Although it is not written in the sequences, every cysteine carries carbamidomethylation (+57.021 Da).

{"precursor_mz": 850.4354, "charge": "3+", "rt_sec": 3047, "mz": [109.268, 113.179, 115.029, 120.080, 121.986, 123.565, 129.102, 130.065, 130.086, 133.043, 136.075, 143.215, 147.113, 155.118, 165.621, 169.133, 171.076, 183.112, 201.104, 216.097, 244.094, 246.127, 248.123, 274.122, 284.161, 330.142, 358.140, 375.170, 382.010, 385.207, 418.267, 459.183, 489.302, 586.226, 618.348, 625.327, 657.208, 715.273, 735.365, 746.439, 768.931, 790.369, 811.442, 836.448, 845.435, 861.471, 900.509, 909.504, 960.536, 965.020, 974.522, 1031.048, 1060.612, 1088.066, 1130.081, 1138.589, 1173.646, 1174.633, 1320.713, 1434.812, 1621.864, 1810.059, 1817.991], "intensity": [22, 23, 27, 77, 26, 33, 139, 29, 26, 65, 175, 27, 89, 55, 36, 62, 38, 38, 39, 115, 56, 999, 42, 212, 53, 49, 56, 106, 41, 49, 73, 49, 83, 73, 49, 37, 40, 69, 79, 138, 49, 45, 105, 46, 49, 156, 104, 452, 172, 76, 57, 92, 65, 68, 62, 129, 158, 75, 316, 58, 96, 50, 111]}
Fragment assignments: 147.113 y1 +K; 418.267 y4 +GTL; 489.302 y5 +A; 618.348 y6 +E; 746.439 y7 +K; 861.471 y8 +D; 960.536 y9 +V; 1173.646 y11 +NV; 1320.713 y12 +F; 1621.864 y15 +STI; 811.442 y15++; 1817.991 y17 +PV; 909.504 y17++; 1031.048 y19++ +NE; 1088.066 y20++ +N; 1138.589 y21++ +T; 274.122 b2 +CI; 375.170 b3 +T; 129.102 y1-H2O; 130.086 y1-NH3; 965.020 y18-H2O++; 1130.081 y21-NH3++; 586.226 b5-NH3; 715.273 b6-NH3; 133.043 a1; 246.127 a2; 216.097 internal TN; 244.094 internal NE; 284.161 internal PVS; 330.142 internal TNN; 385.207 internal PVST; 459.183 internal TNNE; 120.080 imm(F)
Top hit: CITNNEPVSTIFNVVDKEAGTLK (99%)
Elemental formula: C110H181N29O38S | Calculated mass: 2548.2843 Da | Bonds covered: 14 of 22 | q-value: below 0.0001 | Residues whose order the peaks leave open: C1-I2, N5-E6, P7-V8, S9-I11, N13-V14, G20-L22

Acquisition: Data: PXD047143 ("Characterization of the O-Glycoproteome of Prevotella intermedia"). This one is from Prevotella intermedia ATCC 25611 = DSM 20706. Digestion protease: trypsin. Acquired on Orbitrap Fusion Lumos.